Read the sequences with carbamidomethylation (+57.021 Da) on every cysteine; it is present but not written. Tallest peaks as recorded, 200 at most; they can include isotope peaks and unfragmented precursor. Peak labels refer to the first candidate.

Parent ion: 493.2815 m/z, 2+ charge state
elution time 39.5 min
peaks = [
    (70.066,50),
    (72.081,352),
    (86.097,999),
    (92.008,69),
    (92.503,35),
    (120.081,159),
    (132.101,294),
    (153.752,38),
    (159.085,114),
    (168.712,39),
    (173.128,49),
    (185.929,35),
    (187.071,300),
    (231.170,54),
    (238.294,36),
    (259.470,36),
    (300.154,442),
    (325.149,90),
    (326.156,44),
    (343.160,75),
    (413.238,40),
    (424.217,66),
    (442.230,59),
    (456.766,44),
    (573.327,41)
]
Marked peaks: 132.101 -> y1 +I, 231.170 -> y2 +V, 573.327 -> y6, 187.071 -> b2 +DA, 300.154 -> b3 +L, 413.238 -> b4 +I, 343.160 -> int. PSGT, 442.230 -> int. PSGTV, 70.066 -> imm P, 72.081 -> imm V, 86.097 -> imm L/I
Assignment: DALIPSGTVI
Confidence: 99%
Molecular formula: C44H76N10O15 | Calculated monoisotopic mass: 984.5492 Da | Bonds covered: 5 of 9 | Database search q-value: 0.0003

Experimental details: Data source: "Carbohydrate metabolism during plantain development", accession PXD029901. Species sampled: Musa AAB Group. Fruit pulp proteomes of two plantain banana cultivars were followed from bunch emergence to maturity to study starch and sugar synthesis and breakdown. Five plants per cultivar were sampled repeatedly, one fruit per plant, at successive weeks after bunch emergence (6 to 12 weeks analysed by proteomics), combined with metabolite quantification and flux modelling. The protease used was trypsin. Acquired on Q Exactive.